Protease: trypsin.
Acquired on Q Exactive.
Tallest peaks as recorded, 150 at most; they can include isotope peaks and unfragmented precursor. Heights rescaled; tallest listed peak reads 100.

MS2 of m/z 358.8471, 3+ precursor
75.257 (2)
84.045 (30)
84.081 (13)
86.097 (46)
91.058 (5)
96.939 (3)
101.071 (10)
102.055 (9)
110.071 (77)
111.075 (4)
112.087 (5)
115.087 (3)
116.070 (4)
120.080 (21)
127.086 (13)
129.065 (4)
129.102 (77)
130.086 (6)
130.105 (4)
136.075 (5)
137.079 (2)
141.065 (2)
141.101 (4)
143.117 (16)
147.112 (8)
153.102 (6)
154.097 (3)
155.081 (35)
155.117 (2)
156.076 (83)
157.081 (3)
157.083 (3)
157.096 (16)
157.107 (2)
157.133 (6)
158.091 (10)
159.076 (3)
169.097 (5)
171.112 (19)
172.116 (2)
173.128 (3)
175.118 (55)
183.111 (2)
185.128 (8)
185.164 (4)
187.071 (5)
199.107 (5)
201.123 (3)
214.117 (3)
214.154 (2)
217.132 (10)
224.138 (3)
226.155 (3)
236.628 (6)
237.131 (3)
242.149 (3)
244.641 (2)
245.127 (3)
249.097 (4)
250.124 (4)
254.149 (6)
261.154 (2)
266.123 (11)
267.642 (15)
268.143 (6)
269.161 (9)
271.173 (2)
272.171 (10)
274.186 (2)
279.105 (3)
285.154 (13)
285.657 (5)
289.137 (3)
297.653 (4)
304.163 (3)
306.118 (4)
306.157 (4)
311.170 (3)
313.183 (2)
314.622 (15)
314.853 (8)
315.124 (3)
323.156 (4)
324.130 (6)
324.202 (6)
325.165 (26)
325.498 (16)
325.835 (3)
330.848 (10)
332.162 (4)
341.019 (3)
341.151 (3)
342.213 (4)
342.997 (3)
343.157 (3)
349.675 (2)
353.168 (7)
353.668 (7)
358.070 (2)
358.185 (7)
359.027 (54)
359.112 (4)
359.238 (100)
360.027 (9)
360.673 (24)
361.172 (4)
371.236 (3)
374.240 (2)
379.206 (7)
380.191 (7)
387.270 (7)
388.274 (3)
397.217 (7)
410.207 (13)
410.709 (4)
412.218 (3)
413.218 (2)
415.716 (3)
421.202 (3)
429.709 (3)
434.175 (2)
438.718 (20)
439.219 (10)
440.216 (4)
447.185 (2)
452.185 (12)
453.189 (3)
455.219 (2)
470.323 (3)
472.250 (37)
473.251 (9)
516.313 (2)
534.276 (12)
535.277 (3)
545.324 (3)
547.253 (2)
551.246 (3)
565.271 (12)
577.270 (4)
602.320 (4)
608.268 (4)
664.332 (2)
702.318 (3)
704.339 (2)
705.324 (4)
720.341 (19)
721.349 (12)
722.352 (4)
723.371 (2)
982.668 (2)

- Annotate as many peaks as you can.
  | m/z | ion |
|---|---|
| 156.076 | y1 |
| 269.161 | y2 |
| 397.217 | y3 |
| 534.276 | y4 |
| 267.642 | y4^2 |
| 332.162 | y5^2 |
| 720.341 | y6 |
| 360.673 | y6^2 |
| 410.207 | y7^2 |
| 438.718 | y8^2 |
| 325.165 | y9^3 |
| 199.107 | b2 |
| 412.218 | b5 |
| 379.206 | y3-18 |
| 380.191 | y3-17 |
| 323.156 | y5-18^2 |
| 429.709 | y8-18^2 |
| 171.112 | a2 |
| 353.168 | prec-17^3 |
| 214.117 | internal GVG |
| 254.149 | internal PGV |
| 306.118 | internal GEH-18 |
| 311.170 | internal PGVG |
| 324.130 | internal GEH |
| 343.157 | internal GVGE |
| 440.216 | internal PGVGE |
| 452.185 | internal GEHQ |
| 577.270 | internal PGVGEH |
| 84.045 | imm(E-18) |
| 86.097 | imm(L/I) |
| 101.071 | imm(Q) |
| 102.055 | imm(E) |
| 110.071 | imm(H) |
| 111.075 | imm(H) 13C |
| 157.081 | y1 13C |
| 172.116 | a2 13C |
| 268.143 | y4^2 13C |
| 325.498 | y9^3 13C |
| 325.835 | y9^3 13C2 |
| 361.172 | y6^2 13C |
| 410.709 | y7^2 13C |
| 439.219 | y8^2 13C |
| 453.189 | internal GEHQ 13C |
| 535.277 | y4 13C |
| 721.349 | y6 13C |
| 722.352 | y6 13C2 |

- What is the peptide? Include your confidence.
  TPGVGEHQLH 0.99